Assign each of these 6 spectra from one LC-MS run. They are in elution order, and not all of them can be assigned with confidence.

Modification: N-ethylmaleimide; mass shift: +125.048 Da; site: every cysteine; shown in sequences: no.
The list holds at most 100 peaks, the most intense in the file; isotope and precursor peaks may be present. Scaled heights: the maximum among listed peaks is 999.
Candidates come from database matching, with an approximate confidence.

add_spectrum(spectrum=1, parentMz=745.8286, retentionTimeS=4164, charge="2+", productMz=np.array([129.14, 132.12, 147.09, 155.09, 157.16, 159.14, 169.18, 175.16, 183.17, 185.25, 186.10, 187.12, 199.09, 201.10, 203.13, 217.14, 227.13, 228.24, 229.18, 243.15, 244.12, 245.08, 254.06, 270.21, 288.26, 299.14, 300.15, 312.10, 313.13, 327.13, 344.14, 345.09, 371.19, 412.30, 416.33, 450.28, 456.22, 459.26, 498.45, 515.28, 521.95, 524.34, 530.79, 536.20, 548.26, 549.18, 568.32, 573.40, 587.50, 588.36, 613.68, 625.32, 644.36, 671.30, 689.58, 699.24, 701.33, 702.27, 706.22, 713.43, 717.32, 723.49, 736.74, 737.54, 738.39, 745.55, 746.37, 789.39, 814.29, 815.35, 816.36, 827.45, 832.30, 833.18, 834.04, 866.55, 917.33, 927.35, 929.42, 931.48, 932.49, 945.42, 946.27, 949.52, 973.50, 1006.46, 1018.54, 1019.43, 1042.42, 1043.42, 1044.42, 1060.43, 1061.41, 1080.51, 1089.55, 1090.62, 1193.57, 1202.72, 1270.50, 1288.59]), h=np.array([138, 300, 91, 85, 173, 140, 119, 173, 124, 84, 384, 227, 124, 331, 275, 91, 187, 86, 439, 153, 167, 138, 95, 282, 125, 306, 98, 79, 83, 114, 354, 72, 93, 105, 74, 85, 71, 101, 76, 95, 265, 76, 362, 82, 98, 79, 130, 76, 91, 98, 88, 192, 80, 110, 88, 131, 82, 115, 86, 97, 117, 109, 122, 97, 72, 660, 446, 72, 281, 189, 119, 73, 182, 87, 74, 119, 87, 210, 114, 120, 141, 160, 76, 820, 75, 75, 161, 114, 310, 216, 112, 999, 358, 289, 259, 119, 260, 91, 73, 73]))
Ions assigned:
mz,ion
132.12,y1+
203.13,y2+
717.32,b6+
832.30,b7+
945.42,b8+
1060.43,b9+
530.79,b9++
1288.59,b11+
227.13,b2-H2O+
699.24,b6-H2O+
814.29,b7-H2O+
927.35,b8-H2O+
1042.42,b9-H2O+
1270.50,b11-H2O+
217.14,a2+
459.26,a4+
736.74,precursor-H2O++
815.35,b7-H2O+ iso1
833.18,b7+ iso1
946.27,b8+ iso1
1061.41,b9+ iso1
Top candidate: (+42.01)-SDNKDDDIDIDAI
Estimated probability: 70%

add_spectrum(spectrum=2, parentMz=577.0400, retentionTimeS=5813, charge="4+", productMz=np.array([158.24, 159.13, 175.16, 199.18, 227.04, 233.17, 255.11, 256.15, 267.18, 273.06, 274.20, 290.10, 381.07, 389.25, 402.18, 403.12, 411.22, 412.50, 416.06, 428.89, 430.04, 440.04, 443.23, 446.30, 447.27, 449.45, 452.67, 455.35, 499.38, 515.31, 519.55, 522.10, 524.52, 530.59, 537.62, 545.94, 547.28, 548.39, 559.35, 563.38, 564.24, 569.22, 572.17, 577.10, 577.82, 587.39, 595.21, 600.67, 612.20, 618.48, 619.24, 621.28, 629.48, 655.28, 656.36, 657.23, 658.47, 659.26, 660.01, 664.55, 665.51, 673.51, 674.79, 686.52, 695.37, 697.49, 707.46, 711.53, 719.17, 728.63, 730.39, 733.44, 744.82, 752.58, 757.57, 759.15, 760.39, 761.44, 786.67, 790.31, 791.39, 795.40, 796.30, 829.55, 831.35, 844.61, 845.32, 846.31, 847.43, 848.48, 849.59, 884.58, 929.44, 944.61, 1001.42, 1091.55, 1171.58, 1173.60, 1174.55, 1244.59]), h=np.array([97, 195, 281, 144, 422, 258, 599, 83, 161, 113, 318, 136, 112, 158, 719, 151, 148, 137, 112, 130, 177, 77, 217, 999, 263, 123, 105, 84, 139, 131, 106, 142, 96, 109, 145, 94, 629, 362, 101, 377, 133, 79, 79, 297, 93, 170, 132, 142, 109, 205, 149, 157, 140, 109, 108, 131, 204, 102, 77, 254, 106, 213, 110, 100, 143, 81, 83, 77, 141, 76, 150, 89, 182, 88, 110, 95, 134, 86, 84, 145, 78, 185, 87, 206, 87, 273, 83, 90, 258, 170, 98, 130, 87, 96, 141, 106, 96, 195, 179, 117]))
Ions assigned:
mz,ion
175.16,y1+
290.10,y2+
389.25,y3+
446.30,y4+
547.28,y5+
274.20,y5++
618.48,y6+
733.44,y7+
790.31,y8+
847.43,y9+
524.52,y11++
255.11,b2+
402.18,b3+
515.31,b4+
711.53,b6+
1171.58,b9+
673.51,b11++
844.61,b15++
563.38,b15+++
227.04,a2+
159.13,Imm-W
403.12,b3+ iso1
447.27,y4+ iso1
791.39,y8+ iso1
Top candidate: (+26.02)-VEFLPVHWHSSLGGDATGVDR
Estimated probability: 90%
Modifications: an acetaldehyde adduct on the N-terminus | Precursor mass error: +0.9 ppm | Explained intensity: 41% | Taxon: Homo sapiens

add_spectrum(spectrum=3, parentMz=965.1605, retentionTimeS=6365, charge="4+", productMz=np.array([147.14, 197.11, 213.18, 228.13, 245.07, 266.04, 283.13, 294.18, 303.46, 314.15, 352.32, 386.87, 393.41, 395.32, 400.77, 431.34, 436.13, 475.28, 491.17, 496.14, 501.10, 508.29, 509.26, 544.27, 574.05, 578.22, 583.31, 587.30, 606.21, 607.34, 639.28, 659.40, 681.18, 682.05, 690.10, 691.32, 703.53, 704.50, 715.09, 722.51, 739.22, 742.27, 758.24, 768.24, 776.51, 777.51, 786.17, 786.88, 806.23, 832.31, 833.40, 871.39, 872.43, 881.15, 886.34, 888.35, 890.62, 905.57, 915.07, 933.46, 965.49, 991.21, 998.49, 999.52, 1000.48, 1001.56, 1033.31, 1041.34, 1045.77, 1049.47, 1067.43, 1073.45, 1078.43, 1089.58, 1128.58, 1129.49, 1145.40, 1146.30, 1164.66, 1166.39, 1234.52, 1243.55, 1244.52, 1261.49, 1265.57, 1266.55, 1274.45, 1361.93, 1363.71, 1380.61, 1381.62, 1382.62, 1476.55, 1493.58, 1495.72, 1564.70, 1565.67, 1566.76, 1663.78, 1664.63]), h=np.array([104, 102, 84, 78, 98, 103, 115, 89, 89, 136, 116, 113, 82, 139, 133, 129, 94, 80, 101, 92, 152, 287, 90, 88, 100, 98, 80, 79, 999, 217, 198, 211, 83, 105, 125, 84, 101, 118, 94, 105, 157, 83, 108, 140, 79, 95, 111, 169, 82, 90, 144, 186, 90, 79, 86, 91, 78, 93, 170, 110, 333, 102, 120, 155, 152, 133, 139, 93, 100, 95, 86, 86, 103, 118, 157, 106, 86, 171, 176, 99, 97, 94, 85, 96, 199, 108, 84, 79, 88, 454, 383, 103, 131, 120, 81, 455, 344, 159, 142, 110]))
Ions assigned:
mz,ion
147.14,y1+
294.18,y2+
431.34,y3+
544.27,y4+
659.40,y5+
1164.66,y8+
1265.57,y9+
1380.61,y10+
1493.58,y11+
1564.70,y12+
1663.78,y13+
606.21,b5+
400.77,b7++
871.39,b8+
933.46,b16++
1041.34,b18++
197.11,b2-NH3+
283.13,b3-H3PO4+
508.29,b5-H3PO4+
578.22,a5+
303.46,b6-H3PO4++ or b5++
509.26,b5-H3PO4+ iso1
607.34,b5+ iso1
872.43,b8+ iso1
1266.55,y9+ iso1
1381.62,y10+ iso1
1565.67,y12+ iso1
1664.63,y13+ iso1
Top candidate: GRS(+79.97)PQPPAEEDEDDFDDTLVAIDTYNCDLHFK
Estimated probability: 95%
Modifications: phosphorylation on S3 | Precursor mass error: +1.1 ppm | Explained intensity: 42%

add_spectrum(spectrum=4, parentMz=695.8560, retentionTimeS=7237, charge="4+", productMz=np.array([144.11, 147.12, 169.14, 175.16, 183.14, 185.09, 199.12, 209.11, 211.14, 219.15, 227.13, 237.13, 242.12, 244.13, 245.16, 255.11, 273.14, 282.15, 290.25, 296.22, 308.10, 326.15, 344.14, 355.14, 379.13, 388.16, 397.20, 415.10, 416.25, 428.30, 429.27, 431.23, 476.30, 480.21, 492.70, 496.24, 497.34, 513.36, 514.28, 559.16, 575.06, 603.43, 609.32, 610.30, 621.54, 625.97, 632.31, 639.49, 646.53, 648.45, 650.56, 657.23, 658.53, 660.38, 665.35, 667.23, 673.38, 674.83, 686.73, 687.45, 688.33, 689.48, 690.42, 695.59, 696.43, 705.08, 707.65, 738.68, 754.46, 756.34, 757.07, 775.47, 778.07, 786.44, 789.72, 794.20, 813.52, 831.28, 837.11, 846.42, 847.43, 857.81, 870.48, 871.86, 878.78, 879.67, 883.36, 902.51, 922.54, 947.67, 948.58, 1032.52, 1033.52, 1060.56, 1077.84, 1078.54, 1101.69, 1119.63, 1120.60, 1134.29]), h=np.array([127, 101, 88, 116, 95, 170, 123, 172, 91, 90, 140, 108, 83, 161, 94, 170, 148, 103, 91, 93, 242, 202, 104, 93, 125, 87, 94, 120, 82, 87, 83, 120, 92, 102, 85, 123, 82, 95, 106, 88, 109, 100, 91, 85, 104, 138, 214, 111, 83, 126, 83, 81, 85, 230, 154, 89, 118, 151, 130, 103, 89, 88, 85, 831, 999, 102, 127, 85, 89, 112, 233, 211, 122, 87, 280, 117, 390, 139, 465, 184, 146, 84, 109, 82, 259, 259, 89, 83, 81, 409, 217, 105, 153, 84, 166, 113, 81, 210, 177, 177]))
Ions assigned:
mz,ion
175.16,y1+
476.30,y4+
660.38,y6+
775.47,y7+
846.42,y8+
1032.52,y9+
1119.63,y10+
794.20,y15++
878.78,y17++
947.67,y18++
632.31,y18+++
1077.84,y20++
1134.29,y21++
789.72,y22+++
837.11,y24+++
273.14,b2+
344.14,b3+
415.10,b4+
514.28,b5+
255.11,b2-H2O+
326.15,b3-H2O+
397.20,b4-H2O+
496.24,b5-H2O+
609.32,b6-H2O+
144.11,a1+
1120.60,y10+ iso1
Top candidate: (+42.01)-ETAAVIFLHGLGDTGHSWADALSTIR
Estimated probability: 50%

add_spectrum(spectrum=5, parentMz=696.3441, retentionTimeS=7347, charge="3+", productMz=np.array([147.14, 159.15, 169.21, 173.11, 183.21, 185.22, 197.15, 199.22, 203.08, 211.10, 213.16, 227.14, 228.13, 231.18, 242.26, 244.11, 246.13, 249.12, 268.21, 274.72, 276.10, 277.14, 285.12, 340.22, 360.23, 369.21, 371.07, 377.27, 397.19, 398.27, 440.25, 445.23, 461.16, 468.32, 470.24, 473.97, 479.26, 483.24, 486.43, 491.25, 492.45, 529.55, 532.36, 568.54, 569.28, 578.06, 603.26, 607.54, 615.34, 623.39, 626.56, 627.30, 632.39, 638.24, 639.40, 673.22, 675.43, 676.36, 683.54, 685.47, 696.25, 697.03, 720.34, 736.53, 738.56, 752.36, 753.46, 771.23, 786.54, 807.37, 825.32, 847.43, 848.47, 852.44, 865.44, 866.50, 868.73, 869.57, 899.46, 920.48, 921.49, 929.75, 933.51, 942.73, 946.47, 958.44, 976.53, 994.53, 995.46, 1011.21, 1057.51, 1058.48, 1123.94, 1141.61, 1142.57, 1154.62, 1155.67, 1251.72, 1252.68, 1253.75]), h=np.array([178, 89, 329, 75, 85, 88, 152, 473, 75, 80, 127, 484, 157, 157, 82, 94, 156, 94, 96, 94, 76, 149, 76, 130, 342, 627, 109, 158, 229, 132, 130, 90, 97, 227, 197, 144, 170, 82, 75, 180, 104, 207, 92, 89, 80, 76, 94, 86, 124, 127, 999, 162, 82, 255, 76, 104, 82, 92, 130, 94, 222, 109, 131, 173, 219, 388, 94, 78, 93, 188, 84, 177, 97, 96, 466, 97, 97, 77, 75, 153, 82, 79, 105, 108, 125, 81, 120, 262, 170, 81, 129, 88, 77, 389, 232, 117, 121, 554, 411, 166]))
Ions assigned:
mz,ion
147.14,y1+
360.23,y3+
491.25,y4+
638.24,y5+
752.36,y6+
865.44,y7+
994.53,y8+
1141.61,y9+
231.18,b2+
479.26,b4+
675.43,b6+
847.43,b8+
946.47,b9+
473.97,b9++
976.53,y8-H2O+
461.16,b4-H2O+
203.08,a2+
246.13,y2+ or y4++
639.40,y5+ iso1
753.46,y6+ iso1
866.50,y7+ iso1
995.46,y8+ iso1
1142.57,y9+ iso1
Top candidate: (+42.01)-TSFTPVGDVFELNFMNVK
Estimated probability: 85%
Modifications: acetylation on the N-terminus | Precursor mass error: +1.1 ppm | Explained intensity: 27% | Taxon: Homo sapiens

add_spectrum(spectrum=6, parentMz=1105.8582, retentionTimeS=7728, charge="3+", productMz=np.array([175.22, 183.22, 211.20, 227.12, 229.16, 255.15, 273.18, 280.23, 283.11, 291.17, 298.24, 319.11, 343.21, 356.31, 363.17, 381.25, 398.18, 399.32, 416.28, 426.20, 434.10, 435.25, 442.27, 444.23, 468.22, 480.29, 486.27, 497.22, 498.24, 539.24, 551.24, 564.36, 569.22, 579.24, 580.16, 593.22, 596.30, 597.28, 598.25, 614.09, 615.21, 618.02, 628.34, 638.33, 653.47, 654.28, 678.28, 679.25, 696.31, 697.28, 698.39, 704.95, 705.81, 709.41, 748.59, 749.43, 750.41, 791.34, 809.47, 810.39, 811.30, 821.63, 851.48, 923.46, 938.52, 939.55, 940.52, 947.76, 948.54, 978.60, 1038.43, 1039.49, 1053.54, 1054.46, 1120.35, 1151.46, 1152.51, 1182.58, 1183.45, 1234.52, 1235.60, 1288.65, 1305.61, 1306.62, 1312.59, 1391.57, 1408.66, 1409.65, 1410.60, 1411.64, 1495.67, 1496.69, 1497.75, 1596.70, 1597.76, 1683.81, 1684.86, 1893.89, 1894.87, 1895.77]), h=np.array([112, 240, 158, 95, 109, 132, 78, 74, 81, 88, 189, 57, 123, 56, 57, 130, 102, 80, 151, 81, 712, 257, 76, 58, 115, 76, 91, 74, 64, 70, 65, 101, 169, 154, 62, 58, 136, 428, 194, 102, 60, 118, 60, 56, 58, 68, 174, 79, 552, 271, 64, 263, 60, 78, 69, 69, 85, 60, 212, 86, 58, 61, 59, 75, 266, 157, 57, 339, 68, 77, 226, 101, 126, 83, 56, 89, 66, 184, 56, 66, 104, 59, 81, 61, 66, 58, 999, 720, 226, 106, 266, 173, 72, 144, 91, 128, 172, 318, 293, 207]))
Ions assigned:
mz,ion
175.22,y1+
435.25,y3+
564.36,y4+
750.41,y5+
851.48,y6+
426.20,y6++
938.52,y7+
1053.54,y8+
1182.58,y9+
1408.66,y11+
704.95,y11++
1495.67,y12+
748.59,y12++
1596.70,y13+
1683.81,y14+
1893.89,y16+
947.76,y16++
319.11,b2+
434.10,b3+
597.28,b4+
696.31,b5+
809.47,b6+
923.46,b7+
1038.43,b8+
1151.46,b9+
1391.57,y11-NH3+
579.24,b4-H2O+
678.28,b5-H2O+
791.34,b6-H2O+
1234.52,b10-H2O+
1235.60,b10-NH3+
1305.61,b11-H2O+
291.17,a2+
569.22,a4+
580.16,b4-H2O+ iso1
598.25,b4+ iso1
679.25,b5-H2O+ iso1
697.28,b5+ iso1
810.39,b6+ iso1
939.55,y7+ iso1
1039.49,b8+ iso1
1054.46,y8+ iso1
1152.51,b9+ iso1
1183.45,y9+ iso1
1409.65,y11+ iso1
1496.69,y12+ iso1
1597.76,y13+ iso1
1894.87,y16+ iso1
Top candidate: (+42.01)-EFDYVINDLTAVPISTSPEEDSTWEFLR
Estimated probability: 85%
Modifications: acetylation on the N-terminus | Precursor mass error: +0.6 ppm | Explained intensity: 66% | Taxon: Homo sapiens

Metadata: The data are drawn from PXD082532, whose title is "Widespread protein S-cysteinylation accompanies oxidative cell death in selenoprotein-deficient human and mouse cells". The study covers Homo sapiens and Mus musculus. Sample details: extract: in-gel tryptic digest. Digestion of the proteins employed trypsin. The instrument was Orbitrap Fusion Lumos, and the fragmentation method was HCD. Fragment tolerance: 0.5 m/z.